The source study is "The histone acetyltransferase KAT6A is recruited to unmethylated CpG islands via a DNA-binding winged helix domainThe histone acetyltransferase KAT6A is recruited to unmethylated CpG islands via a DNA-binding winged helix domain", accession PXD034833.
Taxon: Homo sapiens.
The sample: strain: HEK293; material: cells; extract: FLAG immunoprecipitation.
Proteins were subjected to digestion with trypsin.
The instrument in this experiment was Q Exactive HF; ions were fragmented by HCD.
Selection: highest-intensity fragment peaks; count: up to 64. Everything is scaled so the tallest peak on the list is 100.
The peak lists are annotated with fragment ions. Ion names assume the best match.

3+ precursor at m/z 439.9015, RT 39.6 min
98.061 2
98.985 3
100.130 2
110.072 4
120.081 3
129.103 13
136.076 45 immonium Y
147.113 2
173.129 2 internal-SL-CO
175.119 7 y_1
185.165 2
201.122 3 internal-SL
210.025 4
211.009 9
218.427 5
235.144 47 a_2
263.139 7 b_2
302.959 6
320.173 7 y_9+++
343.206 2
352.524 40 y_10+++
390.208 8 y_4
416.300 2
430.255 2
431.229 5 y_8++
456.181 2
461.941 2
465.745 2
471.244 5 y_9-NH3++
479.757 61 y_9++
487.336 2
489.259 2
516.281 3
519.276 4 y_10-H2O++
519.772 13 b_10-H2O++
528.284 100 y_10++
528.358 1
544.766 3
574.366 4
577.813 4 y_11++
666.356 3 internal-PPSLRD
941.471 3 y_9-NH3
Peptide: YVPPSLRDGASR
Conf.: 0.99
Other possibilities: none found
Modified residues: none | Chemical formula: C57H92N18O18 | Precursor mass error: -0.8 ppm | Intensity explained: 81% | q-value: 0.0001 | Protein: Eukaryotic translation initiation factor 3 subunit G (EIF3G, O75821) | Taxon: Homo sapiens | Observed mass: 1316.683 Da